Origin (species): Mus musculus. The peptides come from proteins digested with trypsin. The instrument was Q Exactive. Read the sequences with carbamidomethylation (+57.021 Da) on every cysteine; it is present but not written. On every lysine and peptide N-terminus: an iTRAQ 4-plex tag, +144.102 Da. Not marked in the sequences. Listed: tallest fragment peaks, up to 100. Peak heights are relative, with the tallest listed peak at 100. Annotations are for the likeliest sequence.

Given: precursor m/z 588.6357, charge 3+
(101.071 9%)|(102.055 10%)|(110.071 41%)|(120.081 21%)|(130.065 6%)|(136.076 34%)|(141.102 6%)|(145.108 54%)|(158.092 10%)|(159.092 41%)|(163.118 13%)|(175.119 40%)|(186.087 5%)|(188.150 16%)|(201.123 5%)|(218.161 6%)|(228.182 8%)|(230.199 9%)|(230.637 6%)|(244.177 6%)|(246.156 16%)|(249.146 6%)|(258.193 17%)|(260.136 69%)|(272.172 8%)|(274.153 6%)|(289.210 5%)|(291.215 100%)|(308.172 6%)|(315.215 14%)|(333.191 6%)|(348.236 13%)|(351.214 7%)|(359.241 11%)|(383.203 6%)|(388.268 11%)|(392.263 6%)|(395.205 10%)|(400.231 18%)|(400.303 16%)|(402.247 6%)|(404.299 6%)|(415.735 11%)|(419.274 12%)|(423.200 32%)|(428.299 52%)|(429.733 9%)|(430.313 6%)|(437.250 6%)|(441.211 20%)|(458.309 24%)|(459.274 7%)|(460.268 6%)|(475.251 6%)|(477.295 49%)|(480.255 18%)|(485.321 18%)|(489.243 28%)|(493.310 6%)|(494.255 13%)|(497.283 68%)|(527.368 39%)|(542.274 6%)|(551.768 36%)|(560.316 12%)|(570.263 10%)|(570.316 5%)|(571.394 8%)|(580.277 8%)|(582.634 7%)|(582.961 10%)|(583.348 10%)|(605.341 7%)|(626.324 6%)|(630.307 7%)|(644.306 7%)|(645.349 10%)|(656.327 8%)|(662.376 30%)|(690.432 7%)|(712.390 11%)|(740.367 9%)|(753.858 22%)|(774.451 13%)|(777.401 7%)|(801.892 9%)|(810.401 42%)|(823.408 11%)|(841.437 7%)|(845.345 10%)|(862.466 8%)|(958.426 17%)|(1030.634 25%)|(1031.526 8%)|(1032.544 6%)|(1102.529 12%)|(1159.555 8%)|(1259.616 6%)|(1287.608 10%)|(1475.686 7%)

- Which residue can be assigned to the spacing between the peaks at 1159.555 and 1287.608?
  The difference is 128.053, which corresponds to glutamine (Q), residue mass 128.059.

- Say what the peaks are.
  291.215 = y1 +K | 477.295 = y2 +W | 662.376 = y4 +GQ | 777.401 = y5 +D | 753.858 = y10++ | 258.193 = b1 +L | 429.733 = b5++ | 494.255 = b6++ +E | 1102.529 = b7 +D | 551.768 = b7++ | 1159.555 = b8 +G | 580.277 = b8++ | 1287.608 = b9 +Q | 644.306 = b9++ | 460.268 = y2-NH3 | 230.637 = y2-NH3++ | 645.349 = y4-NH3 | 583.348 = b3-NH3 | 712.390 = b4-NH3 | 841.437 = b5-NH3 | 230.199 = a1 | 1259.616 = a9 | 582.634 = p-H2O+++ | 582.961 = p-NH3+++ | 101.071 = imm(Q) | 102.055 = imm(E) | 159.092 = imm(W) | 145.108 = whole tag

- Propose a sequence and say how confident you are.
  LWREEEDGQWK
Reliability: very high, 99%

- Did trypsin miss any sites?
  The count is 1, after R3.